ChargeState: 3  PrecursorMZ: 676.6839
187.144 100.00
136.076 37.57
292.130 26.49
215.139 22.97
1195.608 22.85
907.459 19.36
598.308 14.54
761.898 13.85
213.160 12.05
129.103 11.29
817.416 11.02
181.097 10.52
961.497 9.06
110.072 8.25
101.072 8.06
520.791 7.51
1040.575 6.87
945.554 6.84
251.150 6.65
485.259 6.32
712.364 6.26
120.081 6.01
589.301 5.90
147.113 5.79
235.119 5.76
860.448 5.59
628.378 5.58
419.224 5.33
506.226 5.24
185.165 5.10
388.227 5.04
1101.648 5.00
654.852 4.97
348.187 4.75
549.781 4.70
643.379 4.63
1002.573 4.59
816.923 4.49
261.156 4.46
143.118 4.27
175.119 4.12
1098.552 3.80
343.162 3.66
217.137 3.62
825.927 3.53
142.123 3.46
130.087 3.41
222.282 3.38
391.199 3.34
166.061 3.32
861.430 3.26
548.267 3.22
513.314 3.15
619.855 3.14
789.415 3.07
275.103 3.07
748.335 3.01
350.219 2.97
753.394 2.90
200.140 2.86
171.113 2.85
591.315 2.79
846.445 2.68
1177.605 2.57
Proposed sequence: TIYQVDLPHTAIQEASNK
Match confidence: confident, 99%
Runners-up: -
PTMs: none; Formula: C89H142N24O30; Calculated monoisotopic mass: 2027.0324 Da; Bonds covered: 15 of 17; Measured neutral mass: 2027.030 Da; Stretches of unproven order: T1-I2, I12-Q13
Labelled peaks: 187.14 a2; 136.08 imm Y; 292.13 int(YQ); 215.14 b2; 1195.61 y11; 907.46 y16^2; 598.31 y11^2; 761.90 y14^2; 129.10 y1-H2O; 817.42 y15-NH3^2; 961.50 y9; 110.07 imm H; 101.07 imm Q; 712.36 y13^2; 589.30 y11-H2O^2; 147.11 y1; 235.12 int(PH); 860.45 y8; 419.22 y4; 506.23 int(YQVD); 654.85 y12^2; 348.19 y3; 549.78 y10^2; 816.92 y15-H2O^2; 261.16 y2; 1098.55 y10; 343.16 int(QVD); 825.93 y15^2; 130.09 y1-NH3; 391.20 int(YQV); 548.27 y5; 789.42 y7; 1177.61 y11-H2O

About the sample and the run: organism=Homo sapiens. Recorded for this sample: material: kidney tissue; method: LC-MS/MS, Q Exactive HF. Protease for the digest: trypsin. The technique used to fragment the peptides was HCD.